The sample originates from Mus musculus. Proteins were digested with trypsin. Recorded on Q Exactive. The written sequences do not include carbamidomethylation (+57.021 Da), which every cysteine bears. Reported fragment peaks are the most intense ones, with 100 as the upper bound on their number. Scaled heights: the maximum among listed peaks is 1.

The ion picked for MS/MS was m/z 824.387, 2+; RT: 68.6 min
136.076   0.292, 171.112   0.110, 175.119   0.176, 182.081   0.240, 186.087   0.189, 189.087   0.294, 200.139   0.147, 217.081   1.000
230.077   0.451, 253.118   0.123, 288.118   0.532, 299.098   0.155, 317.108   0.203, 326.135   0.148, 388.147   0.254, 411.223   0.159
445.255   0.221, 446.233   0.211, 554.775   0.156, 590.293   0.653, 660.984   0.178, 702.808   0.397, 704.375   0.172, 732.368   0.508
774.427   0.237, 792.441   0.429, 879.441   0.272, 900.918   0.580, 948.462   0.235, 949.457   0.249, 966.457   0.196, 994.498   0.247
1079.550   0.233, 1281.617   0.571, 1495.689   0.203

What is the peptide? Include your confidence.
{"SEAPPHIFSISDNAY": "99%"}

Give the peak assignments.
- Y immonium, 136.08
- y1, 182.08
- internal NA, 186.09
- a2, 189.09
- b2, 217.08
- internal DN, 230.08
- y2, 253.12
- b3, 288.12
- internal SDN-H2O, 299.10
- internal SDN, 317.11
- internal SDNA, 388.15
- internal PPHI, 445.26
- a7, 704.38
- b7, 732.37
- b8, 879.44
- b9-H2O, 948.46
- b9, 966.46
- b10, 1079.55
- b12, 1281.62

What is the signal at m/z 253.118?
You are looking at y2 at m/z 253.118, which corresponds to the last 2 residues (AY), charge 1+.